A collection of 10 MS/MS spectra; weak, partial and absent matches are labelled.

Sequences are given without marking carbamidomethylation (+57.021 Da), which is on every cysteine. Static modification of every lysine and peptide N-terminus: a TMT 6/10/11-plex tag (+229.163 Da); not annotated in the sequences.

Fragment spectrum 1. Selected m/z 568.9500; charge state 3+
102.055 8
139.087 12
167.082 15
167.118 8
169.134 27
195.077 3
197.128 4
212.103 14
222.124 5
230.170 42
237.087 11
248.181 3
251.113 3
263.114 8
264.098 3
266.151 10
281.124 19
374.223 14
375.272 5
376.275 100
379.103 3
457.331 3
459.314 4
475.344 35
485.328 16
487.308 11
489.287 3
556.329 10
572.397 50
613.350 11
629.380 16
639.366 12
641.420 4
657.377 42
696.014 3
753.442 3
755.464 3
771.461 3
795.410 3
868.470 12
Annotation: y1 376.275; y2 475.344; y3 572.397; b2 374.223; b3 487.308; y2-H2O 457.331; y4-H3PO4 641.420; y5-H3PO4 755.464; b4-H3PO4 556.329; b5-H3PO4 657.377; b7-H3PO4 868.470; a3 459.314; PV-CO internal 169.134; PV internal 197.128; PN internal 212.103; PNS[Phospho] internal 379.103; whole tag 230.170
Assignment: GSIS[Phospho]TPNS[Phospho]PVK
Confidence: tentative
Alternatives: GSIST[Phospho]PNS[Phospho]PVK [tentative]

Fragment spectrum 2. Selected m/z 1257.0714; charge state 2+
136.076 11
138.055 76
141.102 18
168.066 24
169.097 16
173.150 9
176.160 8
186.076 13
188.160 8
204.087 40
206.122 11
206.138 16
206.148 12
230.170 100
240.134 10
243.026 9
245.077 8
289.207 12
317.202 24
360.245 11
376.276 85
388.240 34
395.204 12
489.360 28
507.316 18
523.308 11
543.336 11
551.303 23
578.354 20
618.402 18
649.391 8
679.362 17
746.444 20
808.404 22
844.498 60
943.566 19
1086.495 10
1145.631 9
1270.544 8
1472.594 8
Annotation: y1 376.276; y2 489.360; y3 618.402; y5 844.498; y6 943.566; y8 1145.631; b1 317.202; b2 388.240; b3 551.303; b4 679.362; b5 808.404; b7 1086.495; b9-H3PO4 1270.544; b11-H3PO4 1472.594; a1 289.207; a2 360.245; a3 523.308; immonium Y 136.076; whole tag 230.170
Assignment: SAYQEYDS[Phospho]DSDVPEELK
Confidence: good
Alternatives: none found

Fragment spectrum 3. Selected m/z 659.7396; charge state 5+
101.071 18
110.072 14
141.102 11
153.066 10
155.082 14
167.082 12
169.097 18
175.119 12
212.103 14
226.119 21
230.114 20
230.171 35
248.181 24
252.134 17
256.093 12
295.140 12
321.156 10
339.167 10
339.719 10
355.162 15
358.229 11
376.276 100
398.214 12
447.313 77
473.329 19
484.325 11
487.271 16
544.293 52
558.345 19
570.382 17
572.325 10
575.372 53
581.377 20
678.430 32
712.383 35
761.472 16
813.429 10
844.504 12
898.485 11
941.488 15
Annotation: none
Assignment: no peptide assigned

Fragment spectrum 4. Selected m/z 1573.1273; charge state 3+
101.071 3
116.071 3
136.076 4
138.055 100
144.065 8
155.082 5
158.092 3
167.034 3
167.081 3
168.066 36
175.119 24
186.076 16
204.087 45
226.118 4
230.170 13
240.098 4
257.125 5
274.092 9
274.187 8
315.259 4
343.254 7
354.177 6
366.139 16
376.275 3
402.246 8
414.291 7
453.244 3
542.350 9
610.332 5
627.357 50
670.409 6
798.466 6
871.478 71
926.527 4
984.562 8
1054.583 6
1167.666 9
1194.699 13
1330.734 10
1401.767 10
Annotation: none
Assignment: no reliable match

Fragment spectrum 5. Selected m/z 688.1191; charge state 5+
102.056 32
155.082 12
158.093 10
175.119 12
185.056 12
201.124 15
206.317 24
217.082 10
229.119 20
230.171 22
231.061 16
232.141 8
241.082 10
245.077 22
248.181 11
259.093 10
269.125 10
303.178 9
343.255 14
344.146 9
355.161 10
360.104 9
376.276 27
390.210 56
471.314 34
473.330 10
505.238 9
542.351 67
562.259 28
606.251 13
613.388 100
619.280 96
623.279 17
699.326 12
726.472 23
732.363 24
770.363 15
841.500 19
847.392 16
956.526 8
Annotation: y1 175.119; y2 232.141; y3 303.178; y4 390.210; y5 505.238; y6 562.259; y7 619.280; y8 732.363; y9 847.392; b1 343.255; b2 471.314; b3 542.351; b4 613.388; b5 726.472; b6 841.500; b7 956.526; y1-NH3 158.093; PG internal 155.082; LD-CO internal 201.124; DE-CO internal 217.082; LD internal 229.119; DD internal 231.061; EE-H2O internal 241.082; DE internal 245.077; EE internal 259.093; PGN internal 269.125; LDD internal 344.146; DDE internal 360.104; immonium E 102.056; whole tag 230.171
Assignment: LQAALDDEEAGGRPAMEPGNGS[Phospho]LDLGGDSAGR selected as M+1
Confidence: good
Alternatives: none found

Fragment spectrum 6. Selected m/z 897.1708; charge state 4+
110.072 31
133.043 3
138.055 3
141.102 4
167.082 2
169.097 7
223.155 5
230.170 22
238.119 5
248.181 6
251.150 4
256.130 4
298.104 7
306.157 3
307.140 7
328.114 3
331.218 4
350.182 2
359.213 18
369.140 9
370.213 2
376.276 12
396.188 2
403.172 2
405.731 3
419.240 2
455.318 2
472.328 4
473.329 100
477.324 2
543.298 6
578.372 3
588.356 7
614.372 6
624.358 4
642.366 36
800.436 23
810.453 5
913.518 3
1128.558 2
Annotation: none
Assignment: unidentified

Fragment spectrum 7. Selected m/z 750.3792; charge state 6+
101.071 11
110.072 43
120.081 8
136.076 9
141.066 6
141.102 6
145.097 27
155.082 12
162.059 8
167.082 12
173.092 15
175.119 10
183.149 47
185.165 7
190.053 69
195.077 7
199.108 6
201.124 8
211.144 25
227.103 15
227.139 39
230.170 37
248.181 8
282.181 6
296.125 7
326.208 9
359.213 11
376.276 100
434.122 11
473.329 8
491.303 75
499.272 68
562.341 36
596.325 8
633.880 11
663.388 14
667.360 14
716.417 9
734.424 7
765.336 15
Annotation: none
Assignment: no peptide assigned

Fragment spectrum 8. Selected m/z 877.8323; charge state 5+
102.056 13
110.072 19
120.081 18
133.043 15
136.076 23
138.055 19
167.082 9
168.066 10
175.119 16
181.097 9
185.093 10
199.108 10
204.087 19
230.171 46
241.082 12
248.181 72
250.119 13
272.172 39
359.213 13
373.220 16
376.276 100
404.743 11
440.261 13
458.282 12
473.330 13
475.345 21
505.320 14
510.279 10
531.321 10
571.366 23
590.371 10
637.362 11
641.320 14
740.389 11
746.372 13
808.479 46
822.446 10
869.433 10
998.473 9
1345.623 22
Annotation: none
Assignment: not identified

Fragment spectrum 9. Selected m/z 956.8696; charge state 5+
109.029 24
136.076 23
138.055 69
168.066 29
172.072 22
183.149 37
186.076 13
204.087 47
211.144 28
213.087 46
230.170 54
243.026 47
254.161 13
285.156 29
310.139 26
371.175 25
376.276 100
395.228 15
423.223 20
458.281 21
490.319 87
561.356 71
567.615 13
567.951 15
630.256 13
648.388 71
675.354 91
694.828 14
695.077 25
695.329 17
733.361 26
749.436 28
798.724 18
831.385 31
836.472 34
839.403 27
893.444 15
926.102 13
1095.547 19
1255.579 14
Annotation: none
Assignment: no confident match

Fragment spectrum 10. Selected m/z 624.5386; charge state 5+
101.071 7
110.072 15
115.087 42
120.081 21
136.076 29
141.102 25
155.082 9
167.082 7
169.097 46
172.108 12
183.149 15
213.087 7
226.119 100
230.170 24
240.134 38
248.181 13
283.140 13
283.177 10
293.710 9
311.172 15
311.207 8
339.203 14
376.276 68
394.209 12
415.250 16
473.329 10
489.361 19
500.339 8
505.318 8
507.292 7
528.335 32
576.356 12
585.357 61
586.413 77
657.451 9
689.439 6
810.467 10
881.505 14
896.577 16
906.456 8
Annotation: none
Assignment: none found

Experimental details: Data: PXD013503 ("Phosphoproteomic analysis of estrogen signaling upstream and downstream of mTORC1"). Organism: Homo sapiens. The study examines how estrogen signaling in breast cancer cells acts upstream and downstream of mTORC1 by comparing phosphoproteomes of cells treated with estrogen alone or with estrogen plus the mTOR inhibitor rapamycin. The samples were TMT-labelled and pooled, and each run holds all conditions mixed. Data were collected on Q Exactive.